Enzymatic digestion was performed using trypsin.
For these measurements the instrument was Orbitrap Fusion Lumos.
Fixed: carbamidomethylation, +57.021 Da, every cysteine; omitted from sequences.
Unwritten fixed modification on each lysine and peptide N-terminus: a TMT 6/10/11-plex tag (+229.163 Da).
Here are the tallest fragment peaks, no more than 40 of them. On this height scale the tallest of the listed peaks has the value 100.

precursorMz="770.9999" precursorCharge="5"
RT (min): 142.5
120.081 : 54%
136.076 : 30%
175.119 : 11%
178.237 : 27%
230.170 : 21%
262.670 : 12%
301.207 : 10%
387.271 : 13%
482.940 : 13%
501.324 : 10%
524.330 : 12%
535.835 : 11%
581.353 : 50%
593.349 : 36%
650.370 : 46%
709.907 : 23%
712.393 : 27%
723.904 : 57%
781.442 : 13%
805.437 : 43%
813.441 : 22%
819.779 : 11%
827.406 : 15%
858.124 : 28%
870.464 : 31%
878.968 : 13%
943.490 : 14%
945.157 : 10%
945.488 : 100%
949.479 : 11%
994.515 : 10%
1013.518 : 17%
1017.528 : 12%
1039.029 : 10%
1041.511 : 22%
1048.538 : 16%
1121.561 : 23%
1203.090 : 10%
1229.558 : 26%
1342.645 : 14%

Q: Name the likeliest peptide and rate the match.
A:
  AISPDKDNFYFEVKDDFDFGTMGHVIR (99%)

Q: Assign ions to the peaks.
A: 175.119: y1+ +R, 387.271: y3+ +VI, 524.330: y4+ +H, 262.670: y4++, 581.353: y5+ +G, 712.393: y6+ +M, 813.441: y7+ +T, 870.464: y8+ +G, 1017.528: y9+ +F, 1121.561: y17++, 1203.090: y18++ +Y, 301.207: b1+ +A, 501.324: b3+ +IS, 535.835: b6++ +PDK, 593.349: b7++ +D, 650.370: b8++ +N, 723.904: b9++ +F, 805.437: b10++ +Y, 878.968: b11++ +F, 943.490: b12++ +E, 781.442: b14+++ +VK, 819.779: b15+++ +D, 858.124: b16+++ +D, 945.488: b18+++ +FD, 994.515: b19+++ +F, 1013.518: b20+++ +G, 1039.029: y16-H2O++, 120.081: Imm-F, 136.076: Imm-Y, 230.170: cleaved tag

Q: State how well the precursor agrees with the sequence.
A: The theoretical m/z is 771.0002, which gives an error of -0.4 ppm.

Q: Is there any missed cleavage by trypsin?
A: The enzyme failed to cut after K6 and K14, giving a count of 2.

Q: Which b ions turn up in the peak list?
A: b1, b3, b6, b7, b8, b9, b10, b11, b12, b14, b15, b16, b18, b19 and b20.

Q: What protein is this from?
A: proton-translocating NAD(P)(+) transhydrogenase (NNT, A0ABI7ZK95), residues 400 to 426.